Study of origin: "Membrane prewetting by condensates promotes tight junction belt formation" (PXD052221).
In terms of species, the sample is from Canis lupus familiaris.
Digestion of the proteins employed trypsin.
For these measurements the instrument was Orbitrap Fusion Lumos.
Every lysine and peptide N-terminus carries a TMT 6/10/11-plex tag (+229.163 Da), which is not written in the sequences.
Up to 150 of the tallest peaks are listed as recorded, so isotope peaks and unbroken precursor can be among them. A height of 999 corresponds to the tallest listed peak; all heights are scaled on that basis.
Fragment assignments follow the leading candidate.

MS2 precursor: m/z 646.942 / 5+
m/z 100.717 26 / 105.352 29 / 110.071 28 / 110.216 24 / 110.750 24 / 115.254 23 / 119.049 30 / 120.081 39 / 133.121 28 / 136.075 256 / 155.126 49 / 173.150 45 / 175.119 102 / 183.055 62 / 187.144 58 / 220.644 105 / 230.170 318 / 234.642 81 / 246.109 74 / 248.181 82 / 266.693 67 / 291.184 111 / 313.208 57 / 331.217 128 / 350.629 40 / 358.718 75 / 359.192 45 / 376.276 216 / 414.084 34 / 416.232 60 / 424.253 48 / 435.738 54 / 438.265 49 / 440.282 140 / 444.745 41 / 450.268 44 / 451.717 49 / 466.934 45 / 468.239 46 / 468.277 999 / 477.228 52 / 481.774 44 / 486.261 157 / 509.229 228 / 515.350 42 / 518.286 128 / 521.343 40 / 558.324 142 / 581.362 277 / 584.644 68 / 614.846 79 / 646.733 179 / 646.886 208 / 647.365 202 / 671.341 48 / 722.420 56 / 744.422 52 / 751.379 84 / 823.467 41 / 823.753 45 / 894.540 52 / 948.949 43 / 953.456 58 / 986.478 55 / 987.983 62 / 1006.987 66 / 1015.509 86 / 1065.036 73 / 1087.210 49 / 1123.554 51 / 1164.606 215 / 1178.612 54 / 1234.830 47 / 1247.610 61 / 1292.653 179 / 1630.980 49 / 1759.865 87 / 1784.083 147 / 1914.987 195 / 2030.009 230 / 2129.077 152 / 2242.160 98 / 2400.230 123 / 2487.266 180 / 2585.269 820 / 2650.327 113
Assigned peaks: immonium H at 110.07 | immonium Y at 136.08 | y1 at 175.12 | whole tag at 230.17 | b2++ at 234.64 | internal SGT at 246.11 | y2++ at 266.69 | b3++ at 291.18 | b1 at 331.22 | internal SGTL at 359.19 | b5++ at 416.23 | b6-H2O++ at 435.74 | a2 at 440.28 | b6++ at 444.75 | b2-H2O at 450.27 | b2 at 468.28 | b7-H2O++ at 486.26 | y2-NH3 at 515.35 | y7++ at 518.29 | b3 at 581.36 | y11+++ at 584.64 | b4 at 744.42 | internal DYKD at 751.38 | y13-NH3++ at 1006.99 | y13++ at 1015.51 | y14++ at 1065.04 | y8 at 1164.61 | y12 at 1914.99 | y13 at 2030.01 | y14 at 2129.08 | y15 at 2242.16 | y17 at 2400.23 | y18 at 2487.27 | y19 at 2650.33
Leading candidate: THIYSGTLVDYKDDEGTSEEKR
Chance of being right: 99%
Next best: nothing close
Chemical formula: C132[13C]12H227N32[15N]3O48; Matched intensity: 52%; Backbone bonds with an ion: 15 of 21; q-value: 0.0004; Residues whose order the peaks leave open: K12-D14, G16-E20